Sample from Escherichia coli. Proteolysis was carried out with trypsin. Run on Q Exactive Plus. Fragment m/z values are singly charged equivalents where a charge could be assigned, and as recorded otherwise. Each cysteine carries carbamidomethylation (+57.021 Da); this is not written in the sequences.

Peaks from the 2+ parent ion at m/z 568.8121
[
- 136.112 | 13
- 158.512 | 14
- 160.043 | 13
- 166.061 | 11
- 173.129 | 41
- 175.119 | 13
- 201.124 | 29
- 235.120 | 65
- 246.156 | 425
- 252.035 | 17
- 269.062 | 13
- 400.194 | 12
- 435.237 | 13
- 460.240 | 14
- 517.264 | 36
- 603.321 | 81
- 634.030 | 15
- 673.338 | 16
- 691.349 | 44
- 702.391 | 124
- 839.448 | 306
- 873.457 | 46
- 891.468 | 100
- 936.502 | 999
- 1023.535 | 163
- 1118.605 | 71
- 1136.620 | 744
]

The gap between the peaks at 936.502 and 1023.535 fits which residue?
The interval measures 87.033 and matches serine (S), residue mass 87.032.

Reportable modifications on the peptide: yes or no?
No, there is none to report.

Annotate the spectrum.
173.129: a2, 175.119: y1, 201.124: b2, 235.120: internal PH, 246.156: y2, 435.237: b4, 460.240: y8-NH3++, 603.321: y5, 691.349: internal PHVNKD, 702.391: y6, 839.448: y7, 873.457: b8-H2O, 891.468: b8, 936.502: y8, 1023.535: y9, 1136.620: precursor

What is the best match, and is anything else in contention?
ISPHVNKDAR, probability 0.99